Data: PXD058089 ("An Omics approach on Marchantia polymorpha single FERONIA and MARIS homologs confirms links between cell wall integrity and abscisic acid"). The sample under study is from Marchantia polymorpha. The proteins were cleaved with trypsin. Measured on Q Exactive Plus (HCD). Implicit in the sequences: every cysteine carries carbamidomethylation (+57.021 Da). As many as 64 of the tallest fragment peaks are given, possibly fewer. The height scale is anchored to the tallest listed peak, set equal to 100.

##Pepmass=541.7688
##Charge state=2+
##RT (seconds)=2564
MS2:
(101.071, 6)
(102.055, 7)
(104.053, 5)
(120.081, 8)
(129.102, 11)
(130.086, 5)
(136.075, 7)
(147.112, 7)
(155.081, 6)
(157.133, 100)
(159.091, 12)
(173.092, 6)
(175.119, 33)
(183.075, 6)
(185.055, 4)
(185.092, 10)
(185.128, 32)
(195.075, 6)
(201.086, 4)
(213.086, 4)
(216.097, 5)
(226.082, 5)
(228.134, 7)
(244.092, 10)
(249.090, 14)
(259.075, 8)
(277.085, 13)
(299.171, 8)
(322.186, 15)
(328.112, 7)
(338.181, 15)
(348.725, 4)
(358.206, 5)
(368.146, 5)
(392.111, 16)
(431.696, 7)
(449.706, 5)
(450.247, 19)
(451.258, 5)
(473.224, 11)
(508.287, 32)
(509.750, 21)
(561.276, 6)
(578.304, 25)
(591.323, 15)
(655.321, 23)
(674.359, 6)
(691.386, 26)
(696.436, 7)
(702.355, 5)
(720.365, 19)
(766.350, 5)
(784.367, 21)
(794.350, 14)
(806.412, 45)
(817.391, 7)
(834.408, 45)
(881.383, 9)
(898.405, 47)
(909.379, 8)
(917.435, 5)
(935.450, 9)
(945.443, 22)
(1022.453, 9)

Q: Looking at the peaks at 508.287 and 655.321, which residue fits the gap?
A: Observed difference: 147.034. Matching residue: methionine (M) with oxidation. Residue mass: 147.035.

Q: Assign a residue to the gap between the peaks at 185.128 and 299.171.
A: With a residue mass of 114.043, asparagine (N) matches the gap of 114.043.

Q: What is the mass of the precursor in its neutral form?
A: Using (m/z − 1.00728) × 2, the mass is 1081.523 Da.

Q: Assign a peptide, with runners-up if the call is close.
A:
#1 ALNEM(+15.99)GLYR - 99%

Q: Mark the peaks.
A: 102.06 [immonium E], 104.05 [immonium M], 136.08 [immonium Y], 157.13 [a2], 175.12 [y1], 185.13 [b2], 299.17 [b3], 338.18 [y2], 449.71 [y7++], 508.29 [y4], 591.32 [y5-CH4SO], 655.32 [y5], 720.37 [y6-CH4SO], 766.35 [y6-H2O], 784.37 [y6], 834.41 [y7-CH4SO], 881.38 [y7-NH3], 898.41 [y7]
Another precursor seems to contribute: M(+15.99)EDLQQFR (2+), giving 277.09 [b2], 322.19 [y2], 392.11 [b3], 450.25 [y3], 578.30 [y4], 691.39 [y5], 806.41 [y6], 935.45 [y7]